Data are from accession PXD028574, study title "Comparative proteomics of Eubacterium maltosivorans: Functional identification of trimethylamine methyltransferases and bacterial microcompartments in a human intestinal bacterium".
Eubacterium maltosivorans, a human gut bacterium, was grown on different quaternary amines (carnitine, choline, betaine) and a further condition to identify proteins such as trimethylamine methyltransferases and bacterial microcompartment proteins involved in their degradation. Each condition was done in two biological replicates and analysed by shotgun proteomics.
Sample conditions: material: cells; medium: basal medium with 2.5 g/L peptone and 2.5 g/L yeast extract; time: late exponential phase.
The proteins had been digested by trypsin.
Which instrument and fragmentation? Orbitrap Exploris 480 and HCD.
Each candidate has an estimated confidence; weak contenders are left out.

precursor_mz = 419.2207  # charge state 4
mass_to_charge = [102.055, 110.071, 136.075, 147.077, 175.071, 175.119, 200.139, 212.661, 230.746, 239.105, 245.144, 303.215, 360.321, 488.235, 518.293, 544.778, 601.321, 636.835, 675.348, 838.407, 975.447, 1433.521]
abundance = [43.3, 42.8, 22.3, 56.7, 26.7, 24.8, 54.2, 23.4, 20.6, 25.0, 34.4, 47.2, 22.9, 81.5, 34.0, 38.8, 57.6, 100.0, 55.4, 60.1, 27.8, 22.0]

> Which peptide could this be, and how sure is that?
SSNIALIHYADGEKR (very strong)

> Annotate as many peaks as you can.
102.055 = Imm-E, 110.071 = Imm-H, 136.075 = Imm-Y, 147.077 = a2, 175.071 = b2, 175.119 = y1, 245.144 = y4(2+), 303.215 = y2, 488.235 = y8(2+), 544.778 = y9(2+), 601.321 = y10(2+), 636.835 = y11(2+), 675.348 = y6, 838.407 = y7